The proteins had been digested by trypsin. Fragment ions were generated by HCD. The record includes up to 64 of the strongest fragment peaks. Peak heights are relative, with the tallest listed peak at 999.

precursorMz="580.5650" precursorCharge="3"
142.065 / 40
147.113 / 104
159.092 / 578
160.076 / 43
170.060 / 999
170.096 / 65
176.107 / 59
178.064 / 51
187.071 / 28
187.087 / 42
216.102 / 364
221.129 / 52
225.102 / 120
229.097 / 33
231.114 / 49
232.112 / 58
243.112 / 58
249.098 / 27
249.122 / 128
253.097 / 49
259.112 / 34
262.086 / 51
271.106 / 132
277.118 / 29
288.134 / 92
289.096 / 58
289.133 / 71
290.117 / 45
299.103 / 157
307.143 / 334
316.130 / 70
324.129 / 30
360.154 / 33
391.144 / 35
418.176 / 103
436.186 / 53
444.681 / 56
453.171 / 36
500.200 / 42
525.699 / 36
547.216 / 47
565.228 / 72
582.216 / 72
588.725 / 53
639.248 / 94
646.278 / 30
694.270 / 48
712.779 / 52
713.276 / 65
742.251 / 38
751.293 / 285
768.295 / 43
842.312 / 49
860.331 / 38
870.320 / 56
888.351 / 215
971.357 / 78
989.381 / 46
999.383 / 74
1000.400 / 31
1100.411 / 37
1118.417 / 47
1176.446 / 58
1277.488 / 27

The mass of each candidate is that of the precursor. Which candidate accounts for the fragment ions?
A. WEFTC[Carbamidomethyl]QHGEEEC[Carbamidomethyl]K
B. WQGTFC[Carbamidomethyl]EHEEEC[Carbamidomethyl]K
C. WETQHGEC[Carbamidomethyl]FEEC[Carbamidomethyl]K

Option A, WEFTC[Carbamidomethyl]QHGEEEC[Carbamidomethyl]K. b and y ions matched to peaks: 14 for A, 6 for B and 6 for C.

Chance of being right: 99%
Peak annotations: 147.113 [y(1)+] | 159.092 [W immonium] | 187.071 [internal-GE] | 221.129 [internal-FT-CO] | 231.114 [internal-FT-H2O] | 249.122 [internal-FT] | 262.086 [internal-TC[Carbamidomethyl]] | 277.118 [internal-EF] | 288.134 [a(2)+] | 289.096 [internal-C[Carbamidomethyl]Q] | 289.133 [y(2)-H2O+] | 290.117 [y(2)-NH3+] | 307.143 [y(2)+] | 316.130 [b(2)+] | 324.129 [internal-HGE] | 418.176 [y(3)-H2O+] | 436.186 [y(3)+] | 444.681 [y(7)++] | 453.171 [internal-HGEE] | 500.200 [y(8)-NH3++] | 547.216 [y(4)-H2O+] | 565.228 [y(4)+] | 588.725 [y(9)++] | 639.248 [y(10)++] | 694.270 [y(5)+] | 712.779 [y(11)++] | 713.276 [y(11)++ 13C] | 751.293 [y(6)+] | 768.295 [y(12)-H2O++] | 888.351 [y(7)+] | 999.383 [y(8)-NH3+] | 1176.446 [y(9)+] | 1277.488 [y(10)+]